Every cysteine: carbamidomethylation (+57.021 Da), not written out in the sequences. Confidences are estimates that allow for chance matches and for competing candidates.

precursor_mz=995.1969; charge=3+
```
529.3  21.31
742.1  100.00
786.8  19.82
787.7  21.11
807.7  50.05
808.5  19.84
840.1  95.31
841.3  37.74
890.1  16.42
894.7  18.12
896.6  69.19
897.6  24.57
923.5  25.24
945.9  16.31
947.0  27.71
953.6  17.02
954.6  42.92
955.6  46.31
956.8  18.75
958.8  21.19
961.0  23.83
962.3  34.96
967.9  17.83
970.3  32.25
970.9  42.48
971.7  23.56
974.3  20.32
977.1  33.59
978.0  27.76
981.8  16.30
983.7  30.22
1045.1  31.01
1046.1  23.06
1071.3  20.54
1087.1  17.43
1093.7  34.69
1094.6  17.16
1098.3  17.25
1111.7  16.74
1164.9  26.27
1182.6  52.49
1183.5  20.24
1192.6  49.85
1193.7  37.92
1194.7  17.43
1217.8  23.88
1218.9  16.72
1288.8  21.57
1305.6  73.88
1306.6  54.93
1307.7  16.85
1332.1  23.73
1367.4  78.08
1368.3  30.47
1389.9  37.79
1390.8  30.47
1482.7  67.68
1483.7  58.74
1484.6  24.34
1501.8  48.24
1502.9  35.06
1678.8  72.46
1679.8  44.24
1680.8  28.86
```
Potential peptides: {"HIADLAGNTSLVLPVPAFNVINGGSHAGNK": 0.90}
Elemental formula: C132H211N39O40; Cleavages seen: 9 of 29; Source protein: phosphopyruvate hydratase (KP509_03G018000, A0A8T2V0M1); Precursor neutral mass: 2982.569 Da; Residues the ladder does not order: H1-I2, D4-L5, G7-L11, P14-V15, P16-V20, I21-K30
Fragment ions: y10 954.6; y15 1482.7; y15^2+ 742.1; y17 1678.8; y17^2+ 840.1; y18^2+ 896.6; y19^2+ 945.9; y24^2+ 1182.6; y25^2+ 1217.8; y27^2+ 1332.1; y28^2+ 1367.4; b11 1093.7; b12 1192.6; b13 1305.6; b15 1501.8; b11 13C 1094.6; b12 13C 1193.7; b13 13C 1306.6; y15 13C 1483.7; b15 13C 1502.9; y17 13C 1679.8

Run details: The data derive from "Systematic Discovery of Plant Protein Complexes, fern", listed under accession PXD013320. Sample: Ceratopteris richardii. Sample conditions: run type: fraction series; material: frond extract; extract: native extract, size exclusion chromatography. The protease used was trypsin. MS instrument: Orbitrap Fusion. Expect fragment mass errors of up to 0.5 m/z.